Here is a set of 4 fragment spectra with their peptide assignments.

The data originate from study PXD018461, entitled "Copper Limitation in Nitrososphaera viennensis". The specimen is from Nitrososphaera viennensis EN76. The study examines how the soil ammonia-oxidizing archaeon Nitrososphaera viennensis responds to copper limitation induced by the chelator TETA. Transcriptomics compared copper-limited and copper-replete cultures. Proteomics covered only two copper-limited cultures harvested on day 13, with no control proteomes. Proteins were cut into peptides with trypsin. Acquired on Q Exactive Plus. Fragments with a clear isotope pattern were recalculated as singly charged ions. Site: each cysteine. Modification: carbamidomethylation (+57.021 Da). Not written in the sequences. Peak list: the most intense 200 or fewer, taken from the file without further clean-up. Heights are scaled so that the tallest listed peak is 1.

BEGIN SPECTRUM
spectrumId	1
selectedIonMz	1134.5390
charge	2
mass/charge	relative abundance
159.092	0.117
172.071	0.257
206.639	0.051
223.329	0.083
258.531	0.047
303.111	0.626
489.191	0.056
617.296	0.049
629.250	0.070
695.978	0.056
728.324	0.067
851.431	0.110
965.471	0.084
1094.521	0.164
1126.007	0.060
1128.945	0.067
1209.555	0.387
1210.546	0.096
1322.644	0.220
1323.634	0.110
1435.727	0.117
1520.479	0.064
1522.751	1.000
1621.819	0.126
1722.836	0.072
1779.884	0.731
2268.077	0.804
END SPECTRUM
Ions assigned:
mz,ion
851.431,y8
965.471,y9 +N
1094.521,y10 +E
1209.555,y11 +D
1322.644,y12 +I
1435.727,y13 +L
1522.751,y14 +S
1621.819,y15 +V
1779.884,y17 +GT
172.071,b2 +NG
303.111,b3 +M
489.191,b4 +W
629.250,b6-H2O
728.324,b7-H2O
2268.077,p
159.092,imm(W)
Interpretation: NGMWGTVSLIDENGSFRGEAK
ID confidence: very strong, 99%
Theoretical neutral mass: 2267.0641 Da
Intensity explained: 87%
Cleavages seen: 11 of 20
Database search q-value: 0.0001
Taxon: Nitrososphaera viennensis

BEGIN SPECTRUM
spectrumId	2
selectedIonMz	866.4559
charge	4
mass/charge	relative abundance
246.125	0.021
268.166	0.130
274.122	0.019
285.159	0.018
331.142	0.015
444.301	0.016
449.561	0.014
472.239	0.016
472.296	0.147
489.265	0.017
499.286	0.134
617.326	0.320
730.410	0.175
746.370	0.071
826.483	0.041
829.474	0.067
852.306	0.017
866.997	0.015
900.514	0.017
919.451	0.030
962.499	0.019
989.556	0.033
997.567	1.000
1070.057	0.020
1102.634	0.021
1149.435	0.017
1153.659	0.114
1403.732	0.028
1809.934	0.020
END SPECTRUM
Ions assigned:
mz,ion
489.265,y5
617.326,y7 +GA
730.410,y8 +I
829.474,y9 +V
900.514,y10 +A
997.567,y11 +P
499.286,y11²⁺
1153.659,y13 +GV
472.296,b4
826.483,b8
989.556,b9 +Y
1102.634,b10 +L
472.239,y5-NH3
444.301,a4
246.125,int(LC-CO)
268.166,int(VPA)
274.122,int(LC)
331.142,int(CIG)
Interpretation: KMVIPVSAYLDGQYGVSDLCIGVPAVIGAGGVEK
ID confidence: strong, 90%
Theoretical neutral mass: 3461.7938 Da
Intensity explained: 90%
Cleavages seen: 11 of 33
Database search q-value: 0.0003
Taxon: Nitrososphaera viennensis

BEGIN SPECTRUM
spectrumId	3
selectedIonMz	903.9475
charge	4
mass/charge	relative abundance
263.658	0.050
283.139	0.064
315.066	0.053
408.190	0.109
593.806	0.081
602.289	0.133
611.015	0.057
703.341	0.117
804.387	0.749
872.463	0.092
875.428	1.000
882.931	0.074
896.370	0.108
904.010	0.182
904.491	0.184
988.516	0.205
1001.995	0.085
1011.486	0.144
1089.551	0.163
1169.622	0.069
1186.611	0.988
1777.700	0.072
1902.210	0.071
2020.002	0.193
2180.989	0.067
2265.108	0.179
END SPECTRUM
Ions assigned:
mz,ion
602.289,y4
703.341,y5 +T
804.387,y6 +T
875.428,y7 +A
988.516,y8 +I
1089.551,y9 +T
1186.611,y10 +P
593.806,y10²⁺
872.463,b7
2020.002,b18
1001.995,b18-NH3²⁺
283.139,int(PGQ)
408.190,int(PFY)
Interpretation: KKEM(+15.99)PLEPVFNSPGQYSAPFYPTIATTYTYR
ID confidence: strong, 90%
Theoretical neutral mass: 3611.7647 Da
Intensity explained: 75%
Cleavages seen: 9 of 30
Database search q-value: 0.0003
Taxon: Nitrososphaera viennensis

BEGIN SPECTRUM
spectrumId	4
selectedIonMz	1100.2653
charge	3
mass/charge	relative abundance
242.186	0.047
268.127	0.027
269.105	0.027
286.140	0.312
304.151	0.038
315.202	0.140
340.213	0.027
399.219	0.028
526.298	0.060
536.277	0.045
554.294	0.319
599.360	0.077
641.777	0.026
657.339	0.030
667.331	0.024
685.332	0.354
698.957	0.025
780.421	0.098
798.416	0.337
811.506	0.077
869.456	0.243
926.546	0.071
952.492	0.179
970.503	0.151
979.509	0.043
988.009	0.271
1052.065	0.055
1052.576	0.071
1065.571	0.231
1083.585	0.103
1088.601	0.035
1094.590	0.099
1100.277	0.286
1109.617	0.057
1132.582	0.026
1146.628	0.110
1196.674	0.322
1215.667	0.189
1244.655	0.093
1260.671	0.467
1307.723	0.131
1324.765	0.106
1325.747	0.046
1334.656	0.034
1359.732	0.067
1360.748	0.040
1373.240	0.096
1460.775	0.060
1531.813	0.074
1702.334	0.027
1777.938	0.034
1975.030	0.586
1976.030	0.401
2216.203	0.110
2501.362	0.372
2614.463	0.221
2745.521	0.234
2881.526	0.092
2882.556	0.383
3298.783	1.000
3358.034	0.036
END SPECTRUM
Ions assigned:
mz,ion
315.202,y3 +PAK
599.360,y5 +RQ
811.506,y7 +IV
926.546,y8 +D
1146.628,y10 +GY
1260.671,y11 +N
1359.732,y12 +V
1460.775,y13 +T
1531.813,y14 +A
1975.030,y19
988.009,y19²⁺
1052.065,y20²⁺ +K
2216.203,y21 +L
1215.667,y23²⁺ +TL
2501.362,y24 +A
2614.463,y25 +L
1307.723,y25²⁺
2745.521,y26 +M
1373.240,y26²⁺
2882.556,y27 +H
304.151,b3 +TTT
554.294,b5 +IH
685.332,b6 +M
798.416,b7 +L
869.456,b8 +A
970.503,b9 +T
1083.585,b10 +L
1196.674,b11 +L
1324.765,b12 +K
1244.655,b24²⁺
979.509,y19-NH3²⁺
286.140,b3-H2O
399.219,b4-H2O
536.277,b5-H2O
667.331,b6-H2O
780.421,b7-H2O
952.492,b9-H2O
1065.571,b10-H2O
526.298,a5
657.339,a6
1094.590,p-NH3³⁺
3298.783,p
242.186,int(LK)
269.105,int(HM)
1976.030,y19 iso1
Interpretation: TTTIHMLATLLKPTSGTATVNGYDIVRQPAK
ID confidence: very strong, 99%
Theoretical neutral mass: 3297.7755 Da
Intensity explained: 91%
Cleavages seen: 19 of 30
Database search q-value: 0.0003
Taxon: Nitrososphaera viennensis